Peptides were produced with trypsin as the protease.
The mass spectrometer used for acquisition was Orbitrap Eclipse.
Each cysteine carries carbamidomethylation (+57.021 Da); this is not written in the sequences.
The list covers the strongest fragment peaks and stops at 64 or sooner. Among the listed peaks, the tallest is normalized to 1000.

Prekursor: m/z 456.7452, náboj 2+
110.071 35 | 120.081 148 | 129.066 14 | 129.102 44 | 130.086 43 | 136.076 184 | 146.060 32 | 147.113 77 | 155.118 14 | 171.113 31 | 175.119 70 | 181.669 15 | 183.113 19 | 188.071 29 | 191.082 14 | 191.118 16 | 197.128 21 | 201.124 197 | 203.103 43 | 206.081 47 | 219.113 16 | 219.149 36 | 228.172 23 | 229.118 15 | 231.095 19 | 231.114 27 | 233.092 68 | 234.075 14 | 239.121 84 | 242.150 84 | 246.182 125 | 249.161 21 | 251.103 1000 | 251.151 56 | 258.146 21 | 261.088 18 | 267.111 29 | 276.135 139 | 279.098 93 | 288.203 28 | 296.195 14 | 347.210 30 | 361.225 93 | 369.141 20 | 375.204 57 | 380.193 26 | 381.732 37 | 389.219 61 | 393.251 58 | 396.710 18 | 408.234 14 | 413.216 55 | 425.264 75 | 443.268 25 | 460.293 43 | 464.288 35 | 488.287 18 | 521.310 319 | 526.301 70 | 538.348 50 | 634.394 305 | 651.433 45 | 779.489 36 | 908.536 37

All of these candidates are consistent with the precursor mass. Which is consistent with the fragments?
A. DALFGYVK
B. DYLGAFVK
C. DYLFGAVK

Choice B (DYLGAFVK). The b and y ions that match come to 2 for A, 7 for B and 5 for C.

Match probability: 99%
Peak identities:
251.103 a2
521.310 y5
634.394 y6
136.076 imm. Y
120.081 imm. F
276.135 GAF internal
246.182 y2
279.098 b2
242.150 LGA internal
147.113 y1
389.219 LGAF internal
393.251 y3
375.204 GAFV internal
129.102 y1-18
130.086 y1-17
464.288 y4
171.113 LG internal
228.172 y2-18
261.088 b2-18
191.118 AF-28 internal
219.113 AF internal
129.066 GA internal
Looks chimeric with: DLTEEQLIHLR (3+), giving y1 175.119, b2 229.118, y2 288.203, y3 425.264, y4 538.348, y5 651.433, y6 779.489, y7 908.536